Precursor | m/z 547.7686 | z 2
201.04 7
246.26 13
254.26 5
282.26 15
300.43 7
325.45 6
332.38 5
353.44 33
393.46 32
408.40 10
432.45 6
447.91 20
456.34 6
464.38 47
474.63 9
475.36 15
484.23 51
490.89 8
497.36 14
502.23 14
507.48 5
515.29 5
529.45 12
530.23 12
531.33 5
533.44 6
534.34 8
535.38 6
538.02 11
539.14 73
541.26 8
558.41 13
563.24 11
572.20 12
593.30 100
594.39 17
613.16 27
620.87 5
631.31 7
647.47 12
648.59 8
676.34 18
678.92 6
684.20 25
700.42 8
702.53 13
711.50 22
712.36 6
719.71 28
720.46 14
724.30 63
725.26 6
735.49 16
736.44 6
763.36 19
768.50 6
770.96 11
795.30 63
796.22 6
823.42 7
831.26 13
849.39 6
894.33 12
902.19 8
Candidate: EAVAMEAFAR
Match probability: 0.99
Mods: none
Mass error: +0.0 ppm
Explained intensity: 58%
Backbone bonds with an ion: 7 of 9
From protein: T-complex protein 1 subunit beta (BEMITA_LOCUS2601, A0A7S5HFZ9)
Position in protein: 431-440
Protein's organism: Bemisia tabaci
Precursor neutral mass: 1093.523 Da
Order not shown by the fragments: E1-A2, A9-R10
Peak assignments:
y2: 246.26
y3: 393.46
y4: 464.38
y5: 593.30
y6: 724.30
y7: 795.30
y8: 894.33
y8 2+: 447.91
b2: 201.04
b5: 502.23
b6: 631.31
b7: 702.53
b8: 849.39
b3-H2O: 282.26
b5-H2O: 484.23
b6-H2O: 613.16
b7-H2O: 684.20
parent-H2O 2+: 539.14
y5 iso1: 594.39
y6 iso1: 725.26
y7 iso1: 796.22

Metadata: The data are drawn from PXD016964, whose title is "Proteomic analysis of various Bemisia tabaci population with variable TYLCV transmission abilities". The biological material was derived from Bemisia tabaci. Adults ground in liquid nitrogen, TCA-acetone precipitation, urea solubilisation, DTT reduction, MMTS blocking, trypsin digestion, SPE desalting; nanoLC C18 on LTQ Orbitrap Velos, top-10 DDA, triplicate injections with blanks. Sample details: material: whole adult insects; medium: cotton seedlings. Protease: trypsin. Source instrument: LTQ Orbitrap Velos. Expect fragment mass errors of up to 0.5 m/z.